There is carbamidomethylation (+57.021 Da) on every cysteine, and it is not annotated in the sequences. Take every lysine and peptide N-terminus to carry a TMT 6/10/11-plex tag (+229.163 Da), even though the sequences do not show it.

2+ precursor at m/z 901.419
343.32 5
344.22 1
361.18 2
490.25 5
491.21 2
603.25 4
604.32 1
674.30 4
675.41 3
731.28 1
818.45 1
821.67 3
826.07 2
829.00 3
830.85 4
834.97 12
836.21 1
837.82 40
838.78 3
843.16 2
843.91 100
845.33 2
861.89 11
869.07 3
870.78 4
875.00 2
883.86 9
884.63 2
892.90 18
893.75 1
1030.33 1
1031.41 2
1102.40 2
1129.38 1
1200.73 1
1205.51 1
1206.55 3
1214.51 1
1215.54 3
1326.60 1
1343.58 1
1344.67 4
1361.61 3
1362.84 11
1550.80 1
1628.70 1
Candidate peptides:
  MELAGSNTTASS[Phospho]PAR [75%]
  MELAGSNTTAS[Phospho]SPAR [15%]
Protein match: Bromodomain adjacent to zinc finger domain protein 2A (BAZ2A, Q9UIF9)
Position in protein: 1173-1187
Organism: Homo sapiens
Observed mass: 1800.823 Da
Identified fragments, assuming the first: y3 at 343.32; b2 at 490.25; b4 at 674.30; b3 at 603.25; b12-H3PO4 at 1361.61; b2 13C at 491.21; b3 13C at 604.32; y14-H3PO4 at 1343.58

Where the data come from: The sample comes from Homo sapiens. Sample details: strain: HEK293T; material: cells; extract: phosphopeptide enrichment (Fe-NTA); fraction: 5. The proteins had been digested by trypsin. Peptides were fragmented with CID and the spectra were recorded on Orbitrap Fusion Lumos. Fragment masses are of low resolution, good to about 0.5 m/z.